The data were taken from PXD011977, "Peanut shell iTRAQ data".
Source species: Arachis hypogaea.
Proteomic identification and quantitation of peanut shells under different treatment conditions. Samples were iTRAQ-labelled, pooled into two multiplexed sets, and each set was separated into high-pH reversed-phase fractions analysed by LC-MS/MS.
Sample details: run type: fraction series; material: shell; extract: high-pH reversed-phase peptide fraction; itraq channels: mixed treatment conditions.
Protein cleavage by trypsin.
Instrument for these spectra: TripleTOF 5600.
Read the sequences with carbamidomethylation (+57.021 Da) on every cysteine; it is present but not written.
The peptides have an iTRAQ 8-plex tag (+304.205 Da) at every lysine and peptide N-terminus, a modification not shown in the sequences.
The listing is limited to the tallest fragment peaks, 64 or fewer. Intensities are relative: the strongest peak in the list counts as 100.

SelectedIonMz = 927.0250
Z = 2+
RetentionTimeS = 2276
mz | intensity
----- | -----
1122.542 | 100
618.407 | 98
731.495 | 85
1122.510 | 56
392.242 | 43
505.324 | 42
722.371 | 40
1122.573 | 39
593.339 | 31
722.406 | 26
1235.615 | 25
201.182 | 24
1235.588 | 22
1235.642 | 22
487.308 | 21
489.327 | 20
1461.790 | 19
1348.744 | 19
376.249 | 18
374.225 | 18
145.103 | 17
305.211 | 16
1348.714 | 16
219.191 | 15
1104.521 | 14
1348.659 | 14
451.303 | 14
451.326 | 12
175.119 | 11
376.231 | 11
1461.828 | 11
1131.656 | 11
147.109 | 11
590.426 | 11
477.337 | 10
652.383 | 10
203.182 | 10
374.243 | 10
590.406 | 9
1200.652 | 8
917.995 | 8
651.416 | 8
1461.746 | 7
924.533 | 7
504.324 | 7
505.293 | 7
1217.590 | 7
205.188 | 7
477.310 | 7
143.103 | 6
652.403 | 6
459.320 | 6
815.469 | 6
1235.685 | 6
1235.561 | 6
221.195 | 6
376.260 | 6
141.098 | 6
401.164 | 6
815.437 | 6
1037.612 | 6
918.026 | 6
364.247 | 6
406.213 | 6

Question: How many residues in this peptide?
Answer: Peptide length = 14 residues.

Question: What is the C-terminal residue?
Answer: R (arginine).

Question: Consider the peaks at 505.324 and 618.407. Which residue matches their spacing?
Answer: A difference of 113.083 is observed; it matches leucine or isoleucine (L/I), residue mass 113.084.

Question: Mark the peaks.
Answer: 175.12 y1 +R, 593.34 y5, 722.37 y6 +E, 1122.54 y10, 1235.62 y11 +L, 1348.71 y12 +L, 1461.79 y13 +L, 392.24 b1 +S, 505.32 b2 +L, 618.41 b3 +L, 731.50 b4 +L, 1131.66 b8, 406.21 y3-17, 1104.52 y10-18, 722.41 y13-18^2, 364.25 a1, 477.34 a2, 590.43 a3, 918.03 p-18^2, 401.16 internal PTSD, 305.21 intact tag

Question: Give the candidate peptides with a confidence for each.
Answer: SLLLPTSDEGLTFR
Estimated probability: 99%
Alternatives: none found

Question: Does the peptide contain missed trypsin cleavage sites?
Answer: Missed cleavages: none.

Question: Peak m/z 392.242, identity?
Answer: The peak at m/z 392.242 is the ion b1, which here means the first residue (S), charge 1+.

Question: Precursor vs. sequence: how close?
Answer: That is an error of +5.7 ppm, since the calculated m/z is 927.0197.

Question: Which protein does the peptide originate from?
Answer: Lipoxygenase (Ahy_A09g045487, A0A445BMH5), residues 846 to 859 (other genes whose proteins hold it: 3).